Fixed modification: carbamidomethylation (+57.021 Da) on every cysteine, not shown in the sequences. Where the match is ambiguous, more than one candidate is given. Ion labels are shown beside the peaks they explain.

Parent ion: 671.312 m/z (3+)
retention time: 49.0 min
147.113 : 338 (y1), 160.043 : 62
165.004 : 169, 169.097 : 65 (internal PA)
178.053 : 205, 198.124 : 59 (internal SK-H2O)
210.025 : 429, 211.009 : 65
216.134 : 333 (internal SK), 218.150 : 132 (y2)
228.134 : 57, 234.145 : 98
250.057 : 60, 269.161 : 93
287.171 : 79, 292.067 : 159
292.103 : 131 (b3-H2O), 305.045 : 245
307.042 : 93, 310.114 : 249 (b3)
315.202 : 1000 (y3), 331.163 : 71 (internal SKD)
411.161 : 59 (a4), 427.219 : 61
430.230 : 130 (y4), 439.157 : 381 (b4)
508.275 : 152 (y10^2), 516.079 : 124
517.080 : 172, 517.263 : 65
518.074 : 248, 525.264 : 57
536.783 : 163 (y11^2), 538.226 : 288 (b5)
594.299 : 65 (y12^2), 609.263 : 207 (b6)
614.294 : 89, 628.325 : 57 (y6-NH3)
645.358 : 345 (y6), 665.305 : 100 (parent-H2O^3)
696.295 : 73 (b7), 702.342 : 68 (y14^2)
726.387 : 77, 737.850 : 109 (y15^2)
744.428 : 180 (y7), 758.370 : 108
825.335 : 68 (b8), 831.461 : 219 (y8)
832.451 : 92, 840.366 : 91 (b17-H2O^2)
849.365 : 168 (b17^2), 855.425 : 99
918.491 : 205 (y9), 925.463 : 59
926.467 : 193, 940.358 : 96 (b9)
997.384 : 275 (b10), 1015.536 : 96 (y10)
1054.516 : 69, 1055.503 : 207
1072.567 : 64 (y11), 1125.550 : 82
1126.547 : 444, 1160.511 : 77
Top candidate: GDHEVASEDGPSSVSKDPAK
Confidence in the match: very high, 99%
Chemical formula: C82H130N24O35
Matched intensity: 59%
Cleavages seen: 16 of 19
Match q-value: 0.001
Measured neutral mass: 2010.914 Da
Termini: one end was not made by the enzyme

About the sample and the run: Proteolysis was carried out with trypsin. The mass spectrometer was Q Exactive.